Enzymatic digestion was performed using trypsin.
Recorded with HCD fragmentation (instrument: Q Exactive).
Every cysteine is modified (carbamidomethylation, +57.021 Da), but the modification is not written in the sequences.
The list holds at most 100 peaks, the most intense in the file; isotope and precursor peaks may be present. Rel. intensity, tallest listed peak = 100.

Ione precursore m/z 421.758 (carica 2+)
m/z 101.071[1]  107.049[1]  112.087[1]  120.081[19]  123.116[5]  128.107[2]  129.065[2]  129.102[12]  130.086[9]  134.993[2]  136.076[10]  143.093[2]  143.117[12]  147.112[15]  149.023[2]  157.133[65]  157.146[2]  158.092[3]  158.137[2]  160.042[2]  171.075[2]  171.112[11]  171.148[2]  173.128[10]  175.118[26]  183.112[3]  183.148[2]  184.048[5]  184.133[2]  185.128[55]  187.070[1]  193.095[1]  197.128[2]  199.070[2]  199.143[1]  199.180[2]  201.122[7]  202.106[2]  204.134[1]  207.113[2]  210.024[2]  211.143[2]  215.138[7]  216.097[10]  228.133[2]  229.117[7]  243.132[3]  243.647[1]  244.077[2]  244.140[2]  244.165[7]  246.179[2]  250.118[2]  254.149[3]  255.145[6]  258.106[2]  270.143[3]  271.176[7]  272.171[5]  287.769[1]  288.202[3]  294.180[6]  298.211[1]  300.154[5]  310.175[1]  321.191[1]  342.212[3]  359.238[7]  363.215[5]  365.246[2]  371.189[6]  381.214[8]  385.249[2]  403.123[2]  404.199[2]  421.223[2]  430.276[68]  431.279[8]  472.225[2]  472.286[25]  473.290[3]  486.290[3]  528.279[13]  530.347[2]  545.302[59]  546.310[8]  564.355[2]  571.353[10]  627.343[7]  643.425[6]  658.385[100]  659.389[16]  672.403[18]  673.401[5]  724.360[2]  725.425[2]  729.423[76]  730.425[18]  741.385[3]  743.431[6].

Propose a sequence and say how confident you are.
IALDAALR - very high

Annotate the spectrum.
658.385 is y6, 729.423 is y7, 430.276 is y4, 157.133 is a2, 545.302 is y5, 185.128 is b2, 175.118 is y1, 730.425 is y7 isotope, 659.389 is y6 isotope, 528.279 is y5-NH3, 431.279 is y4 isotope, 359.238 is y3, 201.122 is internal LD-CO, 271.176 is y2-NH3, 229.117 is internal LD, 371.189 is internal ALDA, 300.154 is internal ALD, 288.202 is y2, 342.212 is y3-NH3, 158.092 is y1-NH3, 258.106 is internal DAA, 158.137 is a2 isotope, 112.087 is Imm-R-NH3, 187.070 is internal DA, 298.211 is b3

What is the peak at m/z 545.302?
The m/z 545.302 peak is y5, meaning the last 5 residues (DAALR), charge 1+.

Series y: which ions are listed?
y1, y2, y3, y4, y5, y6 and y7.

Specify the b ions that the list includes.
b2 and b3.